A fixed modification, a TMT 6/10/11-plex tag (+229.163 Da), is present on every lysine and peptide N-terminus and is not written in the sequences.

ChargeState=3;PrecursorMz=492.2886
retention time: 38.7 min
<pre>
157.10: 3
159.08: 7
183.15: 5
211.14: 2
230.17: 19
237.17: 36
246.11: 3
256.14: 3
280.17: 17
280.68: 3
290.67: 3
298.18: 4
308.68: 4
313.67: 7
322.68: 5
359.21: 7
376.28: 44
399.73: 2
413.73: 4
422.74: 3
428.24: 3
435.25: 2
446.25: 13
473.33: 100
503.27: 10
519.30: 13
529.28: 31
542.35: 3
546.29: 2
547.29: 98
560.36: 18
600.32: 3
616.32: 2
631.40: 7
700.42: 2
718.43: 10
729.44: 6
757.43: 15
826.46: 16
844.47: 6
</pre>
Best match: ESTPLSASPK, high
Modified residues: only the fixed ones; Elemental formula: C59[13C]8H113N13[15N]2O21; Matched intensity: 90%; Bonds covered: 8 of 9; Neutral mass: 1473.844 Da
Fragment ions: y1 (376.28) | y2 (473.33) | y2^2+ (237.17) | y3 (560.36) | y3^2+ (280.68) | y4 (631.40) | y5 (718.43) | b1 (359.21) | b2 (446.25) | b3 (547.29) | b5 (757.43) | b6 (844.47) | y3-18 (542.35) | y5-18 (700.42) | b2-18 (428.24) | b3-18 (529.28) | b6-18 (826.46) | a3 (519.30) | a5 (729.44) | internal-SA (159.08) | internal-PL-28 (183.15) | internal-PL (211.14) | internal-SAS (246.11) | internal-PLS-18 (280.17) | internal-PLS (298.18) | tag ion (230.17)

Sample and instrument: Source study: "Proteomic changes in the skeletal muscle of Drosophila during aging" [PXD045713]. Taxonomy: Drosophila melanogaster. Recorded for this sample: run type: fraction series; strain: w1118; material: thorax (skeletal muscle), male; mixed conditions: age 1 week and 8 weeks; fraction: 14. Digestion: trypsin. Precursors were fragmented using HCD; instrument: Orbitrap Fusion.